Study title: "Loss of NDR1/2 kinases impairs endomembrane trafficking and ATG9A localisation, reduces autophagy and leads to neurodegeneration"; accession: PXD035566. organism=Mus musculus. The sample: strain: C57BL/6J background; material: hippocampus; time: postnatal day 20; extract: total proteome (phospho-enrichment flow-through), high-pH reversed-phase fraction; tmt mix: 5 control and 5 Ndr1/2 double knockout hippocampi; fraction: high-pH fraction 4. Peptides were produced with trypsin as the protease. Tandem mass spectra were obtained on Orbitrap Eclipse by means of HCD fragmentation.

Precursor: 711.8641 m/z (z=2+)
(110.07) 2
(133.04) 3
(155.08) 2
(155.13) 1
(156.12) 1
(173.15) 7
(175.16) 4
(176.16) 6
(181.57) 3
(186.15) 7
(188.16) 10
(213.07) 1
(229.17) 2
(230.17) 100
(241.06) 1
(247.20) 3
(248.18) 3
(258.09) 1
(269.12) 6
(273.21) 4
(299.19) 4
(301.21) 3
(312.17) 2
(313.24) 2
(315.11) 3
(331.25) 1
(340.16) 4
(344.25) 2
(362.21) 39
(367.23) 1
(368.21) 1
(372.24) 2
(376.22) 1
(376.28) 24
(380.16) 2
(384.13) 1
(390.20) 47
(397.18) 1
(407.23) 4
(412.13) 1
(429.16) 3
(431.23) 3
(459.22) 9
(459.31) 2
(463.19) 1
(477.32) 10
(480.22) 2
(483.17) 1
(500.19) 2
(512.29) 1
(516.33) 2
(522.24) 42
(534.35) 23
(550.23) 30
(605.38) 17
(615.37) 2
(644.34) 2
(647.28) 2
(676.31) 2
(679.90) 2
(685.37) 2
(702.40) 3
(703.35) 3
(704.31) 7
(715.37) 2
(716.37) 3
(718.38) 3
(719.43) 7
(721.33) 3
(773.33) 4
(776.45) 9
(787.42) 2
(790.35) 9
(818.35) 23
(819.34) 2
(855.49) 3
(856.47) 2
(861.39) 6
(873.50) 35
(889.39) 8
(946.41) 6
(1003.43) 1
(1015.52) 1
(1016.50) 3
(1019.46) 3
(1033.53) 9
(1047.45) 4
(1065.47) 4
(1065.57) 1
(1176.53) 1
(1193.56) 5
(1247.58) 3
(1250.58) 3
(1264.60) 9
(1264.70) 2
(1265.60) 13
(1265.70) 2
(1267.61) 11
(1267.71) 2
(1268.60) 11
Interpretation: [TMT6plex]-C[Carbamidomethyl]C[Carbamidomethyl]PGNAGTK[TMT6plex]
Match probability: 99%
Modifications: a TMT 6/10/11-plex tag on the N-terminus, carbamidomethylation on C1, carbamidomethylation on C2 and a TMT 6/10/11-plex tag on K9
Formula: C52[13C]8H101N15[15N]2O18S2
Calculated mass: 1421.7161 Da
Error: -1.7 ppm
Intensity explained: 72%
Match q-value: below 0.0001
Source protein: EKC/KEOPS complex subunit Lage3 (Lage3, Q9CR70)
Species: Mus musculus
Neutral mass: 1421.714 Da
Residues the ladder does not order: none
Annotated peaks: 376.28 is y1 +K[TMT6plex], 477.32 is y2 +T, 534.35 is y3 +G, 605.38 is y4 +A, 719.43 is y5 +N, 776.45 is y6 +G, 873.50 is y7 +P, 1033.53 is y8 +C[Carbamidomethyl], 390.20 is b1 +[TMT6plex]-C[Carbamidomethyl], 550.23 is b2 +C[Carbamidomethyl], 647.28 is b3 +P, 704.31 is b4 +G, 818.35 is b5 +N, 889.39 is b6 +A, 946.41 is b7 +G, 1047.45 is b8 +T, 459.31 is y2-H2O, 516.33 is y3-H2O, 702.40 is y5-NH3, 855.49 is y7-H2O, 856.47 is y7-NH3, 1015.52 is y8-H2O, 1016.50 is y8-NH3, 362.21 is a1, 522.24 is a2, 676.31 is a4, 790.35 is a5, 861.39 is a6, 1019.46 is a8, 703.35 is p-NH3(2+), 155.08 is internal PG, 258.09 is internal C[Carbamidomethyl]P, 269.12 is internal PGN, 315.11 is internal C[Carbamidomethyl]PG, 340.16 is internal PGNA, 397.18 is internal PGNAG, 429.16 is internal C[Carbamidomethyl]PGN, 133.04 is imm(C(cam)), 230.17 is tag ion